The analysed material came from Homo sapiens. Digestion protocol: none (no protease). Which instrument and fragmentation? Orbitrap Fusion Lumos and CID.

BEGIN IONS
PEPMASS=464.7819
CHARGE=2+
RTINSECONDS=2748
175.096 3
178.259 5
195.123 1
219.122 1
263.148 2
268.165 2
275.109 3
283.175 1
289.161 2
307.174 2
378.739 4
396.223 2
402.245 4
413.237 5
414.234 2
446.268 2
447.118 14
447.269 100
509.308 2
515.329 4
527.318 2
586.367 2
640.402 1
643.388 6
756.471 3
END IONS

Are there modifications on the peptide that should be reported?
No.

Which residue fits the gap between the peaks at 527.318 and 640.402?
They sit 113.084 apart, and that matches leucine or isoleucine (L/I) (residue mass 113.084).

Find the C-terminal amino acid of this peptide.
Arginine (R)

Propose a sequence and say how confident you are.
  ATLGAILNR (prob. 99%)

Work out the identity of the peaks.
268.17 b3-H2O
289.16 y2
378.74 y7²⁺
396.22 b5-H2O
402.25 y3
414.23 b5
509.31 b6-H2O
515.33 y4
527.32 b6
586.37 y5
640.40 b7
643.39 y6
756.47 y7

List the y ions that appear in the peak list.
y2, y3, y4, y5, y6 and y7.